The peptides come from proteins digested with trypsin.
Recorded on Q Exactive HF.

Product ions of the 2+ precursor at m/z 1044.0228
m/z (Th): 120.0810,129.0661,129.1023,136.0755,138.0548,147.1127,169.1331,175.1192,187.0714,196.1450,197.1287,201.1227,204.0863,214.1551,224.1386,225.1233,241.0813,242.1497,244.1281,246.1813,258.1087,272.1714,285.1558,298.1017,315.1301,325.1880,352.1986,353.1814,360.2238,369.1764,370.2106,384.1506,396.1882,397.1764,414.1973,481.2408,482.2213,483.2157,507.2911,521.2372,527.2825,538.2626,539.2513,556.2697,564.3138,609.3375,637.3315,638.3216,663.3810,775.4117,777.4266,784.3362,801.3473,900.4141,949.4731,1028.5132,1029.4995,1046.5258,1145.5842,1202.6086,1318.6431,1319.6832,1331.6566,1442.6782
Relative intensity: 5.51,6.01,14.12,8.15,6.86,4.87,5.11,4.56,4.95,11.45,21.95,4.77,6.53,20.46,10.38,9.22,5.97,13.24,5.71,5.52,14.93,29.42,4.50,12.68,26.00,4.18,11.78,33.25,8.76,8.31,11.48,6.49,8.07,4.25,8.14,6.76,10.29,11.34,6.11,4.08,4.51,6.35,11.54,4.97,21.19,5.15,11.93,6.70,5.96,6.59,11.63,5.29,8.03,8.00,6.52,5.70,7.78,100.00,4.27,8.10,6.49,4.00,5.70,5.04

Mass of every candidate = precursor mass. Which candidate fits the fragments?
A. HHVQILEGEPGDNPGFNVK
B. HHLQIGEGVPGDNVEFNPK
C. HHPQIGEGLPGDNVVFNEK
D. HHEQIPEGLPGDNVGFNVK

The answer is D. The counts of b and y ions that match are 6 for A, 1 for B, 1 for C and 9 for D.

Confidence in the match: almost certain, 99%
Peak labels: Imm-F = 120.0810; y(1)-H2O = 129.1023; y(1) = 147.1127; y(2) = 246.1813; int GLPG = 325.1880; y(3) = 360.2238; int PGDN = 384.1506; int PGDNV = 483.2157; y(4) = 507.2911; y(5) = 564.3138; y(6) = 663.3810; y(7) = 777.4266; y(9) = 949.4731; y(10)-H2O = 1028.5132; y(10)-NH3 = 1029.4995; y(10) = 1046.5258